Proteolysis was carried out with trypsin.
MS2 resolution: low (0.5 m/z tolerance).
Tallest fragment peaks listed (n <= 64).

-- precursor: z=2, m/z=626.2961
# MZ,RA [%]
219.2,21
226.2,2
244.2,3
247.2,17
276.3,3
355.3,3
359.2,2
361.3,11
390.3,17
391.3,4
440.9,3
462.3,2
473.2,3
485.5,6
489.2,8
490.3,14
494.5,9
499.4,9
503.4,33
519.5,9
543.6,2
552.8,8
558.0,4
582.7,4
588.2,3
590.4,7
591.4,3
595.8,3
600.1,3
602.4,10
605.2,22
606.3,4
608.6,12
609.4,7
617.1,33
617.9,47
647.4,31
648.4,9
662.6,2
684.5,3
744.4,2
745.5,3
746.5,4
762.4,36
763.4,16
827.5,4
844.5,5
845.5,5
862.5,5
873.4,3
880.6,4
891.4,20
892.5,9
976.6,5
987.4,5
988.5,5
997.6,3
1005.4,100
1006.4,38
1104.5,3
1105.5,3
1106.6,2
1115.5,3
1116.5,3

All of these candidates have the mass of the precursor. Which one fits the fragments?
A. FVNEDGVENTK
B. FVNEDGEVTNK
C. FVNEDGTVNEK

The answer is C, FVNEDGTVNEK. Matching b and y ions: 14 for A, 14 for B and 19 for C.

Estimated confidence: 99%
Annotation: 219.2 is a2, 247.2 is b2, 276.3 is y2, 361.3 is b3, 390.3 is y3, 391.3 is y3 isotope, 462.3 is a4, 473.2 is b4-NH3, 489.2 is y4, 490.3 is b4, 494.5 is y9-H2O^2+, 503.4 is y9^2+, 552.8 is y10^2+, 588.2 is b5-NH3, 590.4 is y5, 591.4 is y5 isotope, 605.2 is b5, 606.3 is b5 isotope, 617.1 is precursor-H2O^2+, 647.4 is y6, 648.4 is y6 isotope, 744.4 is y7-H2O, 762.4 is y7, 763.4 is b7, 844.5 is b8-H2O, 845.5 is b8-NH3, 862.5 is b8, 873.4 is y8-H2O, 891.4 is y8, 892.5 is y8 isotope, 976.6 is b9, 987.4 is y9-H2O, 988.5 is y9-NH3, 1005.4 is y9, 1006.4 is y9 isotope, 1104.5 is y10, 1105.5 is b10, 1106.6 is b10 isotope